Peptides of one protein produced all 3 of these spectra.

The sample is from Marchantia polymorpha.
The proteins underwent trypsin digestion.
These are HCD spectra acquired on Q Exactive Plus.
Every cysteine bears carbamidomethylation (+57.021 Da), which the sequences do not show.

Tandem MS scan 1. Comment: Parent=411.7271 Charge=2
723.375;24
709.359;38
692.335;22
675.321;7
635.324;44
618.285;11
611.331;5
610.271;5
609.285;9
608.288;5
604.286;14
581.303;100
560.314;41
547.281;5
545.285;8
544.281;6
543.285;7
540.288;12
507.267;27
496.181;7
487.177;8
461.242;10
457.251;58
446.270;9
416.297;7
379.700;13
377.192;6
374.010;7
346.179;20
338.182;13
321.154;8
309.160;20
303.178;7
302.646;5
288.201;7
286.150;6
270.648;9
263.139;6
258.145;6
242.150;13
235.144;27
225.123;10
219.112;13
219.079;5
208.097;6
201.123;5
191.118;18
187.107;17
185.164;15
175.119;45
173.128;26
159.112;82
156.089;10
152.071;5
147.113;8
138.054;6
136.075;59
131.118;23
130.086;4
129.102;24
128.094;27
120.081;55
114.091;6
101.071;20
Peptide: IQGSVYR
Assignment confidence: 98%
Peaks accounted for:
mz,ion
101.071,immonium Q
136.075,immonium Y
175.119,y1
225.123,b2-NH3
242.150,b2
321.154,y2-NH3
338.182,y2
346.179,y6-H2O++
581.303,y5
692.335,y6-NH3
709.359,y6

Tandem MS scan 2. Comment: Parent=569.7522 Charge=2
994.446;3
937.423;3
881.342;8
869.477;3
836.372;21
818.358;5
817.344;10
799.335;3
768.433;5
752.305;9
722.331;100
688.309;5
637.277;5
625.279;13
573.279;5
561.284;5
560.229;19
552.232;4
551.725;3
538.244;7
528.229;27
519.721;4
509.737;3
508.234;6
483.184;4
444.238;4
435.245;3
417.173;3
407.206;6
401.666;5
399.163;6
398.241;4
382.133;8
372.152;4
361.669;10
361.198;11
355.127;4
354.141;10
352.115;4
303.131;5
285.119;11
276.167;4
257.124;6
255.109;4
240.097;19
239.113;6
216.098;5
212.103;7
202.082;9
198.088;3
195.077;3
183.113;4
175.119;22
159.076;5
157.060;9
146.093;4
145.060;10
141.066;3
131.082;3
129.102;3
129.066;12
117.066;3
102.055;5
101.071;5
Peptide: SGGTNPSMMTR
Assignment confidence: 99%
Peaks accounted for:
mz,ion
117.066,a2
131.082,int(GT-CO)
141.066,int(GT-H2O)
145.060,b2
159.076,int(GT)
175.119,y1
198.088,int(TN-H2O)
202.082,b3
212.103,int(NP)
216.098,int(TN)
276.167,y2
285.119,b4-H2O
303.131,b4
361.669,y6++
399.163,b5-H2O
407.206,y3
417.173,b5
538.244,y4
625.279,y5
722.331,y6
818.358,y7-H2O
836.372,y7
937.423,y8
994.446,y9

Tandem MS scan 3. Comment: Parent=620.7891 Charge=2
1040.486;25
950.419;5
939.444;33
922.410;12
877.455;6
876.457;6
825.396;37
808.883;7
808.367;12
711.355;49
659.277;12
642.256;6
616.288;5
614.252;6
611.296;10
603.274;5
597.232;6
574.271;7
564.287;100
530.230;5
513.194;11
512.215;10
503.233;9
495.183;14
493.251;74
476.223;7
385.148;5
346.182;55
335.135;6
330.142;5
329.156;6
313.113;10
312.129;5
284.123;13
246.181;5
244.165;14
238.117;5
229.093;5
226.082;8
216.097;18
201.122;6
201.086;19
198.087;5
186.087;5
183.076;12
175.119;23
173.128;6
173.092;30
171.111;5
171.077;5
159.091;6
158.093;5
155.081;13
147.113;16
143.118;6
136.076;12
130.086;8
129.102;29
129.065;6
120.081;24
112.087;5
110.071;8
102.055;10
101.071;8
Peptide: EATNNFAFGNR
Assignment confidence: 99%
Peaks accounted for:
mz,ion
102.055,a1
112.087,immonium R-NH3
120.081,immonium F
158.093,y1-NH3
173.092,a2
175.119,y1
183.076,b2-H2O
198.087,int(TN-H2O)
201.086,b2
216.097,int(TN)
229.093,int(NN)
284.123,b3-H2O
312.129,int(TNN-H2O)
329.156,y3-NH3
330.142,int(TNN)
346.182,y3
476.223,y4-NH3
493.251,y4
513.194,b5-NH3
564.287,y5
659.277,b6-H2O
711.355,y6
808.367,y7-NH3
825.396,y7
922.410,y8-NH3
939.444,y8
1040.486,y9

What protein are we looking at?
Uncharacterized protein (AXG93_4876s1090, A0A176WC36).

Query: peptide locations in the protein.
EATNNFAFGNR (362-372), IQGSVYR (373-379), SGGTNPSMMTR (514-524).

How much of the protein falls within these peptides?
The covered part amounts to 29 of 718 residues (4%).